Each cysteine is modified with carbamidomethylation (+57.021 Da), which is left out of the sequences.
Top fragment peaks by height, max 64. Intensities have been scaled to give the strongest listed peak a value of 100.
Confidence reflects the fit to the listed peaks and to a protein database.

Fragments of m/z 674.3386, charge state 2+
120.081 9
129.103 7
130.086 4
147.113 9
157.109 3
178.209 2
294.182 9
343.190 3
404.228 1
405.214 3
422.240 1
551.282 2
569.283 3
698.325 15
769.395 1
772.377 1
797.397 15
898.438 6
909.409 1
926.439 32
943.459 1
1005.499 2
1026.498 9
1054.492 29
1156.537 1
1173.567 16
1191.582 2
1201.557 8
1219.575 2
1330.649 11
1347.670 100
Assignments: y1 +K at 147.113, y2 +F at 294.182, y3 +Q at 422.240, y4 +E at 551.282, y8 at 1005.499, y9 +W at 1191.582, b2 +RW at 343.190, b4 +PE at 569.283, b5 +E at 698.325, b6 +V at 797.397, b7 +E at 926.439, b8 +Q at 1054.492, b9 +F at 1201.557, y1-H2O at 129.103, y1-NH3 at 130.086, y3-H2O at 404.228, y3-NH3 at 405.214, y9-H2O at 1173.567, b7-NH3 at 909.409, a7 at 898.438, a8 at 1026.498, p at 1347.670, imm(F) at 120.081
Suggested sequence: RWPEEVEQFK, 99%
Molecular formula: C62H90N16O18; Intensity explained: 93%; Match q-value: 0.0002

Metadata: The study's record names Spodoptera frugiperda and Trichoplusia ni. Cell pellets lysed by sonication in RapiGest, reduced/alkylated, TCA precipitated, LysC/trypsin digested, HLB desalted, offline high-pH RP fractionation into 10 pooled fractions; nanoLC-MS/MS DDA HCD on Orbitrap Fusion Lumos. Experimental condition: strain: High Five; material: cells; extract: tryptic peptides, high pH reversed-phase prefractionated; method: MaxQuant Andromeda peak list, HCD FTMS. The protease here was trypsin. Multiply charged fragments may be listed at their singly charged m/z, since the data were charge-deconvoluted.